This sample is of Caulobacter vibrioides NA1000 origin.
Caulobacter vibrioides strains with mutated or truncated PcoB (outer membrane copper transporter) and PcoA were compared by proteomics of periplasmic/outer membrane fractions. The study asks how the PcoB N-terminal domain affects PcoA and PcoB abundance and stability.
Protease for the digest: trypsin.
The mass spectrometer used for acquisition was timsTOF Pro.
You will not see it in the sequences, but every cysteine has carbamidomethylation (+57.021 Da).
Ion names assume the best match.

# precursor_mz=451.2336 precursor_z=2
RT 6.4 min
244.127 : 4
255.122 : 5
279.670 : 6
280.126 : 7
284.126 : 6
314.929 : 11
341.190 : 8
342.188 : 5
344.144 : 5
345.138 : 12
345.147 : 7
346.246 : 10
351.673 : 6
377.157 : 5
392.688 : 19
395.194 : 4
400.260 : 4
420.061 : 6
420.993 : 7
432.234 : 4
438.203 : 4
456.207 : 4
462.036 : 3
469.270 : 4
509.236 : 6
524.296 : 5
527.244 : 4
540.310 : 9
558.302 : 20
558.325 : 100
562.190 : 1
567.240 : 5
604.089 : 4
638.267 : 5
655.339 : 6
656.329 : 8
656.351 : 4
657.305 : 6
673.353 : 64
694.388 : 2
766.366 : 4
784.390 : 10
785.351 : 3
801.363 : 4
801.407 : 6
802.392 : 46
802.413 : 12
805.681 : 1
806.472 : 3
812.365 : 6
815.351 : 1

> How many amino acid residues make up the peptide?
Residues: 8.

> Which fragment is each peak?
* 346.246 = y3
* 558.325 = y5
* 279.670 = y5++
* 673.353 = y6
* 802.392 = y7
* 344.144 = b3
* 540.310 = y5-H2O
* 655.339 = y6-H2O
* 656.329 = y6-NH3
* 784.390 = y7-H2O
* 392.688 = y7-H2O++
* 244.127 = int(DK)
* 456.207 = int(DPDK)

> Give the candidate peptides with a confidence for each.
VEDPDKAK
Match probability: 0.95
Other contenders: none

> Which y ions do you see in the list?
y3, y5, y6 and y7.

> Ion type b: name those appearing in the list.
b3.

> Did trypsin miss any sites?
Missed cleavage count: 1; located after K6.

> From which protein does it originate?
Lipoprotein releasing system transmembrane protein lolE (CCNA_02007, A0A0H3C9A2), residues 240 to 247.